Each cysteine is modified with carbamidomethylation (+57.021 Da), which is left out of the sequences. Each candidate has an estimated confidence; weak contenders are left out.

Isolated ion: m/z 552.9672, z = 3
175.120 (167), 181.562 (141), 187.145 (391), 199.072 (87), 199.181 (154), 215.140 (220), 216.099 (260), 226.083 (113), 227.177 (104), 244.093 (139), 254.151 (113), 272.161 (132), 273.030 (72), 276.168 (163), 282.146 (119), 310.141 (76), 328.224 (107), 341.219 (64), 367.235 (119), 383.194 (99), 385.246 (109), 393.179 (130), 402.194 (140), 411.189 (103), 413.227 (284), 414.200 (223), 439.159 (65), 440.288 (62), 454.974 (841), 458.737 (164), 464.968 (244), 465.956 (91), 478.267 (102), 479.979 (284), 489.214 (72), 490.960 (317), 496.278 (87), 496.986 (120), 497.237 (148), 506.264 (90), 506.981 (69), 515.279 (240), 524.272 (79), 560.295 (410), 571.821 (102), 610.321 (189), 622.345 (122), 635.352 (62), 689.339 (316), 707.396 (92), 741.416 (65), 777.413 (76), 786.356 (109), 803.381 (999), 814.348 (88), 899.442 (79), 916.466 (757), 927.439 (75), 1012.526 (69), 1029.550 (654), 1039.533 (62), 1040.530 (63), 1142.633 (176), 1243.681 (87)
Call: NEK[+42.0106]TILLNEFHTR (90%)
Theoretical neutral mass: 1655.8631 Da
Error: +10.0 ppm
Matched intensity: 67%
Bonds covered: 11 of 12
Protein match: Nucleolar pre-ribosomal-associated protein 1 (URB1, P34241)
Observed mass: 1655.880 Da
Residues whose order the peaks leave open: N1-E2
Matched peaks:
* 175.120 = y1
* 276.168 = y2
* 413.227 = y3
* 560.295 = y4
* 689.339 = y5
* 803.381 = y6
* 402.194 = y6 2+
* 916.466 = y7
* 458.737 = y7 2+
* 1029.550 = y8
* 515.279 = y8 2+
* 1142.633 = y9
* 571.821 = y9 2+
* 1243.681 = y10
* 622.345 = y10 2+
* 707.396 = y11 2+
* 244.093 = b2
* 414.200 = b3
* 741.416 = b6
* 786.356 = y6-NH3
* 899.442 = y7-NH3
* 1012.526 = y8-NH3
* 226.083 = b2-H2O
* 497.237 = b4-H2O
* 610.321 = b5-H2O
* 216.099 = a2
* 187.145 = internal TI-CO
* 199.181 = internal IL-CO
* 215.140 = internal TI
* 227.177 = internal IL
* 254.151 = internal K[+42.0106]T-H2O
* 272.161 = internal K[+42.0106]T
* 328.224 = internal TIL
* 341.219 = internal LLN
* 367.235 = internal K[+42.0106]TI-H2O
* 385.246 = internal K[+42.0106]TI

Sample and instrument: This sample is of Saccharomyces cerevisiae origin. Recorded for this sample: material: cells; medium: medium lacking leucine and uracil. Enzymatic digestion was performed using trypsin. Spectra were acquired by HCD fragmentation; the instrument was Orbitrap Eclipse.